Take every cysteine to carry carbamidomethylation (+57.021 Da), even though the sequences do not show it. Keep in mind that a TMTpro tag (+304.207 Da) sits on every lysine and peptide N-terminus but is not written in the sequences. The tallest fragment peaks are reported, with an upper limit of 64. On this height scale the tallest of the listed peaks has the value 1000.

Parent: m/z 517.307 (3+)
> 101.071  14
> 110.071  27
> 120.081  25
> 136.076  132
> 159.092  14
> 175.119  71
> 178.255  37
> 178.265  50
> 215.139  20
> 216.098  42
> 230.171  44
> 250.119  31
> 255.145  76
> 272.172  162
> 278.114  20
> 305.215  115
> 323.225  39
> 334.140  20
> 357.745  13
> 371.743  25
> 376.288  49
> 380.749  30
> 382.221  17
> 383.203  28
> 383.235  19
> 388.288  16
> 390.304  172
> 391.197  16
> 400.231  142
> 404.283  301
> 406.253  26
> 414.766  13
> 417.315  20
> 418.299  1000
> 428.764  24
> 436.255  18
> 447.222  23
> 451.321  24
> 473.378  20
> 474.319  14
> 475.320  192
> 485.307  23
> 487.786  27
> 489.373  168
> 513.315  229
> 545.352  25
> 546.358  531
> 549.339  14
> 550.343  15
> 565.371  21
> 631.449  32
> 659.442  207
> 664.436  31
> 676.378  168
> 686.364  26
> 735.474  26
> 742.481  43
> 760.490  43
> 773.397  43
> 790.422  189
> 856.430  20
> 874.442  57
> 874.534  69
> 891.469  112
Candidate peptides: {"LGALTNYLQPR": "secure, 99%"}
Modified residues: only the fixed ones; Formula: C64[13C]7H117N17[15N]2O19; Theoretical neutral mass: 1548.8949 Da; Intensity explained: 75%; Backbone bonds with an ion: 10 of 10; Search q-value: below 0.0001; Precursor neutral mass: 1548.899 Da
Explained peaks:
  101.071 immonium Q
  136.076 immonium Y
  175.119 y1
  215.139 internal LT
  216.098 internal TN
  250.119 internal NY-28
  255.145 y2-17
  272.172 y2
  278.114 internal NY
  305.215 cleaved tag
  382.221 y3-18
  383.203 y3-17
  390.304 a1
  391.197 internal NYL
  400.231 y3
  418.299 b1
  475.320 b2
  513.315 y4
  546.358 b3
  631.449 a4
  659.442 b4
  676.378 y5
  742.481 b5-18
  760.490 b5
  773.397 y6-17
  790.422 y6
  874.442 y7-17
  874.534 b6
  891.469 y7

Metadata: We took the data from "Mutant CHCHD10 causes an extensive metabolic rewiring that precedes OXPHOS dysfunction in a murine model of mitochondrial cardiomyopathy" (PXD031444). Organism: Mus musculus. Recorded for this sample: material: heart. The sample was digested using trypsin. MS/MS on Orbitrap Fusion Lumos, fragmentation by HCD.